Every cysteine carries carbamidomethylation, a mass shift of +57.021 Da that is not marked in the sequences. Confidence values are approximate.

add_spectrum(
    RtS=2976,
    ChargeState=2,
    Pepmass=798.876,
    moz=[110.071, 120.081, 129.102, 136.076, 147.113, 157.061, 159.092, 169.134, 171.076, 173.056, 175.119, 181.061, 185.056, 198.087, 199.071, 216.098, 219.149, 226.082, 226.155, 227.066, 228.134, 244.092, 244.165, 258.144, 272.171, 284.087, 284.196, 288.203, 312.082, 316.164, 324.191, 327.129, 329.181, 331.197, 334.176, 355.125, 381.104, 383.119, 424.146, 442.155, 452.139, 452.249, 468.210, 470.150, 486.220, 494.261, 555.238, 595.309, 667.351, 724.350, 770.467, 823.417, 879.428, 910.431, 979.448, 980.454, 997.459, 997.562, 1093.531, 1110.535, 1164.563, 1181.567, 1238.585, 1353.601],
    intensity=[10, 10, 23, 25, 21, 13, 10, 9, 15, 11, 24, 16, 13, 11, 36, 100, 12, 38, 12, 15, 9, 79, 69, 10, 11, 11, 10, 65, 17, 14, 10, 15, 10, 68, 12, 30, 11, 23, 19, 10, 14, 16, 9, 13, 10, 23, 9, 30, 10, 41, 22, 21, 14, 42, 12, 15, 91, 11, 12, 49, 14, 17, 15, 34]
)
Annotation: 147.113 = y1 +K, 244.165 = y2 +P, 331.197 = y3 +S, 494.261 = y4 +Y, 595.309 = y5 +T, 724.350 = y6 +E, 823.417 = y7 +V, 244.092 = b2 +NE, 129.102 = y1-18, 226.155 = y2-18, 980.454 = y9-17, 1093.531 = y10-17, 226.082 = b2-18, 227.066 = b2-17, 470.150 = b5-17, 216.098 = a2, 173.056 = int(N(deam)G), 329.181 = int(GALS), 136.076 = imm(Y)
Rank 1: NEN(deam)GALSSVETYSPK (secure, 99%)
Theoretical neutral mass: 1595.7315 Da
Matched intensity: 43%
Bond coverage: 8 of 14
Protein: Kelch-like protein 36 (KLHL36, Q8N4N3)
Precursor neutral mass: 1595.737 Da
Order not fixed by the main ion series: N1-E2, N3-S8

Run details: The biological material was derived from Homo sapiens. Digestion: trypsin. Fragmentation: HCD.